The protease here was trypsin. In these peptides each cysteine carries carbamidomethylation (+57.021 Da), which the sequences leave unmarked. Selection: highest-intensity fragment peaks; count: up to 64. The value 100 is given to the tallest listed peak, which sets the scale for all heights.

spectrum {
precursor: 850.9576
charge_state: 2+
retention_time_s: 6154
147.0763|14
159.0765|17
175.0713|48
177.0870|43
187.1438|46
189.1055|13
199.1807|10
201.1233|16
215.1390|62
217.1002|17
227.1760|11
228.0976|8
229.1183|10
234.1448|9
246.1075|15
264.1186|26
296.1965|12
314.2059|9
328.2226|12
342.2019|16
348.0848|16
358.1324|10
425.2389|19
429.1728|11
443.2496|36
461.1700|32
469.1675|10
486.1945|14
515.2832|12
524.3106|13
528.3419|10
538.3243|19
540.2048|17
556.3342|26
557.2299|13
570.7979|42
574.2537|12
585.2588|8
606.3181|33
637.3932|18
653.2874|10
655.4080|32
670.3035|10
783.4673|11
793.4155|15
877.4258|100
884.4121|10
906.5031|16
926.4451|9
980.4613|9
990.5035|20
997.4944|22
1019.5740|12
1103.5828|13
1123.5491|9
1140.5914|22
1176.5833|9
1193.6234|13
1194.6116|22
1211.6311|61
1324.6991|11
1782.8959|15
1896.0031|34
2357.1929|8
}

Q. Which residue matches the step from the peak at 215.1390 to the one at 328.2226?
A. That is a gap of 113.0836, so it matches leucine or isoleucine (L/I) (residue mass 113.0841).

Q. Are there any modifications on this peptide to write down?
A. Negative.

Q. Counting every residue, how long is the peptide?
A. A total of 16 residues.

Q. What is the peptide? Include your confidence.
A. TLLDLVQDNQALLSSA
Confidence in the match: 0.99
Other candidates: none

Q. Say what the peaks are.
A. 147.0763 (internal SS-28) | 159.0765 (y2-18) | 175.0713 (internal SS) | 177.0870 (y2) | 187.1438 (a2) | 199.1807 (internal LL-28) | 201.1233 (internal LS) | 215.1390 (b2) | 227.1760 (internal LL) | 229.1183 (internal LD) | 246.1075 (y3-18) | 264.1186 (y3) | 296.1965 (internal LLS-18) | 314.2059 (internal LLS) | 328.2226 (b3) | 342.2019 (internal LLD) | 425.2389 (b4-18) | 429.1728 (internal DNQA) | 443.2496 (b4) | 486.1945 (internal QDNQ) | 528.3419 (a5) | 538.3243 (b5-18) | 556.3342 (b5) | 637.3932 (b6-18) | 655.4080 (b6) | 783.4673 (b7) | 1140.5914 (b10) | 1193.6234 (b11-18) | 1194.6116 (b11-17) | 1211.6311 (b11) | 1324.6991 (b12)

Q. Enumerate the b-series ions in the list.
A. b2, b3, b4, b5, b6, b7, b10, b11 and b12.

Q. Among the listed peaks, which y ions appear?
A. y2 and y3.

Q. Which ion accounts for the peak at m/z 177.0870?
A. m/z 177.0870 is y2: the last 2 residues (SA), charge 1+.